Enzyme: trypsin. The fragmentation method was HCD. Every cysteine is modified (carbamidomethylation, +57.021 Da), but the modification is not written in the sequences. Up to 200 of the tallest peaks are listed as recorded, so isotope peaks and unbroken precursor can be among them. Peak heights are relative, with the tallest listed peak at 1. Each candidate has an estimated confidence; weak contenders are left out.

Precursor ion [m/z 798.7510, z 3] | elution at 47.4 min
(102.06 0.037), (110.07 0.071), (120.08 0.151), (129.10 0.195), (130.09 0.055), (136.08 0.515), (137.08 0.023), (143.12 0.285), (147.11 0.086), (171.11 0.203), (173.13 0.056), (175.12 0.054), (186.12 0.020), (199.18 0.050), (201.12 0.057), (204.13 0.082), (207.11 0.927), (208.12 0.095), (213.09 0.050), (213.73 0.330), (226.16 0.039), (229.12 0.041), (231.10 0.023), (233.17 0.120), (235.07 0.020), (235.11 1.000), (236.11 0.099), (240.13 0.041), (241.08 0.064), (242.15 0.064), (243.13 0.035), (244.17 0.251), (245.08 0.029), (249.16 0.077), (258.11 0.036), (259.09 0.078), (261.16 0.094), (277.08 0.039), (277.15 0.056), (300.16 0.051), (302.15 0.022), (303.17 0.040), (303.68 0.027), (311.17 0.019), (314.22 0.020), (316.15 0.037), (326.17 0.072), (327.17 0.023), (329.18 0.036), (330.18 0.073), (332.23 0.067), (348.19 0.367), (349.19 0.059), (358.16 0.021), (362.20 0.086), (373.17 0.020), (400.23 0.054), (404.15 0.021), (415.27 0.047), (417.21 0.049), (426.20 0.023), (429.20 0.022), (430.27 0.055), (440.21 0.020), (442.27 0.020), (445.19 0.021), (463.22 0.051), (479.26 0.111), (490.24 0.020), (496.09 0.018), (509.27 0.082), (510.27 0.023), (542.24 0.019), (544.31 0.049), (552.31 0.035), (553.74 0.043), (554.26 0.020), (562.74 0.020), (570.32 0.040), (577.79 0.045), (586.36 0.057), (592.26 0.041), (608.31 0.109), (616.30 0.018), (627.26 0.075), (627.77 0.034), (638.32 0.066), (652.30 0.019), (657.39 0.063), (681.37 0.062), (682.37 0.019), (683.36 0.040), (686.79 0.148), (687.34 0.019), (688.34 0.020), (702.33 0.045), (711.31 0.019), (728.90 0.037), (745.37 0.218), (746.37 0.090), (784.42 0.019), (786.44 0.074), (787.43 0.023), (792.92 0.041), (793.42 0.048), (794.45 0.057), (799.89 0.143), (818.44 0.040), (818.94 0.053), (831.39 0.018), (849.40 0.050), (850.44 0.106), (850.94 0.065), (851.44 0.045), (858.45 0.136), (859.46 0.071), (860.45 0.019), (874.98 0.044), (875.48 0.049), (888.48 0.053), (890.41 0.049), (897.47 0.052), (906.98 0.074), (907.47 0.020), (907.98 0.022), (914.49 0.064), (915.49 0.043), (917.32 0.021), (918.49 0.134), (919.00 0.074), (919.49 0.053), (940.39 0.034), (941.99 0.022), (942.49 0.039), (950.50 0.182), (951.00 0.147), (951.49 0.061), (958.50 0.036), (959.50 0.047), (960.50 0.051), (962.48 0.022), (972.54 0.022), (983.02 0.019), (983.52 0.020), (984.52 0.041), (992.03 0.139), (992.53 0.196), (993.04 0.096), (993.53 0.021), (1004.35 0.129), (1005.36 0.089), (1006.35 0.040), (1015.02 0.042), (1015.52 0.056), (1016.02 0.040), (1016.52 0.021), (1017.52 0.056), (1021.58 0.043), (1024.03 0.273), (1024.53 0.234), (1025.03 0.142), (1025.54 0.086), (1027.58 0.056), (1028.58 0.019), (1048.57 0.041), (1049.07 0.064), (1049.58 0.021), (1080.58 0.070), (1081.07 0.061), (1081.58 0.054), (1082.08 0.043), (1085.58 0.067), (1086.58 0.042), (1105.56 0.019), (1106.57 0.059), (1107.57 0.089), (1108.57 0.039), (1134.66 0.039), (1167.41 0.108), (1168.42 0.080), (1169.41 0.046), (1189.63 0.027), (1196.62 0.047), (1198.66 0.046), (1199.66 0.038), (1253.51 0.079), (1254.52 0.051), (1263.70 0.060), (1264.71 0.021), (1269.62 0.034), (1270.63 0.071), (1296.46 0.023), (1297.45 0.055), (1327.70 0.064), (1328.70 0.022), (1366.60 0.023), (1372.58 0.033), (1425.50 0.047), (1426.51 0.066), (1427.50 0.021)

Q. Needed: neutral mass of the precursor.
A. In daltons, 2393.231, from (m/z − 1.00728) × 3.

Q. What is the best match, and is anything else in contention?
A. AYIFSIDEKELNILHEM(ox)KGK
Confidence: very strong, 99%

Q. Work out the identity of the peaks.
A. 235.11 [b2], 207.11 [a2], 136.08 [immonium Y], 348.19 [b3], 1024.03 [y17²⁺], 1024.53 [y17²⁺ M+1], 745.37 [y6], 992.53 [y17-CH4SO²⁺ M+1], 129.10 [y1-H2O], 950.50 [y16²⁺], 120.08 [immonium F], 951.00 [y16²⁺ M+1], 1025.03 [y17²⁺ M+2], 992.03 [y17-CH4SO²⁺], 858.45 [y7], 918.49 [y16-CH4SO²⁺], 233.17 [internal IF-CO], 479.26 [y4], 608.31 [y5], 850.44 [y14²⁺], 236.11 [b2 M+1], 993.04 [y17-CH4SO²⁺ M+2], 208.12 [a2 M+1], 261.16 [internal IF], 746.37 [y6 M+1], 147.11 [y1], 1025.54 [y17²⁺ M+3], 204.13 [y2], 249.16 [internal YI-CO], 906.98 [y15²⁺], 919.00 [y16-CH4SO²⁺ M+1], 330.18 [b3-H2O], 110.07 [immonium H], 859.46 [y7 M+1], 1080.58 [y18²⁺], 1085.58 [y9], 332.23 [y3], 1327.70 [y11], 1049.07 [y18-CH4SO²⁺ M+1], 681.37 [y6-CH4SO], 1081.07 [y18²⁺ M+1], 951.49 [y16²⁺ M+2], 1263.70 [y11-CH4SO], 349.19 [b3 M+1], 794.45 [y7-CH4SO], 201.12 [internal SI], 173.13 [internal SI-CO], 1015.52 [y17-H2O²⁺ M+1], 277.15 [internal YI], 130.09 [y1-NH3], 1081.58 [y18²⁺ M+2], 919.49 [y16-CH4SO²⁺ M+2], 818.94 [y14-CH4SO²⁺ M+1], 463.22 [internal FSID], 875.48 [y15-CH4SO²⁺ M+1], 544.31 [y5-CH4SO], 793.42 [y13²⁺ M+1], 415.27 [y4-CH4SO], 1198.66 [y10], 874.98 [y15-CH4SO²⁺], 1082.08 [y18²⁺ M+3], 1021.58 [y9-CH4SO], 1015.02 [y17-H2O²⁺], 1048.57 [y18-CH4SO²⁺], 240.13 [y4²⁺], 792.92 [y13²⁺], 229.12 [internal ID], 1016.02 [y17-H2O²⁺ M+2], 818.44 [y14-CH4SO²⁺], 942.49 [y16-NH3²⁺ M+1], 277.08 [internal EM(ox)], 1134.66 [y10-CH4SO], 1199.66 [y10 M+1], 102.06 [immonium E], 316.15 [internal SID], 958.50 [b16²⁺], 243.13 [internal EL], 245.08 [internal DE], 137.08 [immonium Y M+1], 941.99 [y16-NH3²⁺], 1328.70 [y11 M+1], 358.16 [internal IDE], 445.19 [internal SIDE], 1016.52 [y17-H2O²⁺ M+3], 1264.71 [y11-CH4SO M+1], 1049.58 [y18-CH4SO²⁺ M+2], 186.12 [y2-H2O], 373.17 [internal DEK], 314.22 [y3-H2O], 542.24 [internal HEM(ox)K], 682.37 [y6-CH4SO M+1], 860.45 [y7 M+2], 784.42 [y13-NH3²⁺]

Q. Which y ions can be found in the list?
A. y1, y2, y3, y4, y5, y6, y7, y9, y10, y11, y13, y14, y15, y16, y17 and y18.

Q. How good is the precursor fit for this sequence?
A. The theoretical value, m/z 798.7506, yields a relative error of +0.5 ppm.

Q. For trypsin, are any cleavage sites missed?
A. The sequence shows 2: after K9 and K18.